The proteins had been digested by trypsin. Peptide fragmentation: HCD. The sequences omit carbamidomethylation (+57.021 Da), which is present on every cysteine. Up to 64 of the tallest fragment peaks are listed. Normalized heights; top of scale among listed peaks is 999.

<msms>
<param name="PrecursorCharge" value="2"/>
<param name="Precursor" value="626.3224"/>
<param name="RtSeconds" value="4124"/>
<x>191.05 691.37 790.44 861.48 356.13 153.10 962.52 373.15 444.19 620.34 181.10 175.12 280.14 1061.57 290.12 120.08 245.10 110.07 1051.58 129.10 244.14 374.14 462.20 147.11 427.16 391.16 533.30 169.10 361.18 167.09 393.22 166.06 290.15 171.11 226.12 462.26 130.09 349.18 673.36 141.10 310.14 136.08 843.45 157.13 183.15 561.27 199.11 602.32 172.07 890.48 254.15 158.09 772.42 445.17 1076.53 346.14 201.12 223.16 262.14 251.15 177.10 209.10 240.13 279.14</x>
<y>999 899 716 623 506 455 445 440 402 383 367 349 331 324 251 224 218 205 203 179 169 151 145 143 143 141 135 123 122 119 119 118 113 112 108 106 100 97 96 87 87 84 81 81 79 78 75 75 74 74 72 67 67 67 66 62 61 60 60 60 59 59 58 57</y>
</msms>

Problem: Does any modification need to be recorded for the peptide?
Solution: Yes, this peptide carries carbamylation on the N-terminus and oxidation on M1.

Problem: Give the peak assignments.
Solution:
m/z 175.12: y(1)
m/z 349.18: y(3)
m/z 533.30: y(5)
m/z 620.34: y(6)
m/z 691.37: y(7)
m/z 790.44: y(8)
m/z 861.48: y(9)
m/z 962.52: y(10)
m/z 191.05: b(1)
m/z 290.12: b(2)
m/z 391.16: b(3)
m/z 462.20: b(4)
m/z 561.27: b(5)
m/z 158.09: y(1)-NH3
m/z 244.14: y(2)-H2O
m/z 602.32: y(6)-H2O
m/z 673.36: y(7)-H2O
m/z 226.12: b(2)-CH4SO
m/z 373.15: b(3)-H2O
m/z 444.19: b(4)-H2O
m/z 171.11: int(AV)
m/z 201.12: int(VT)

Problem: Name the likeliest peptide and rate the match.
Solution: {"[+43.0058]-M[+15.9949]VTAVASALSSR": 0.99}

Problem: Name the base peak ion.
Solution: m/z 191.05 is b(1): the first residue (M), charge 1+.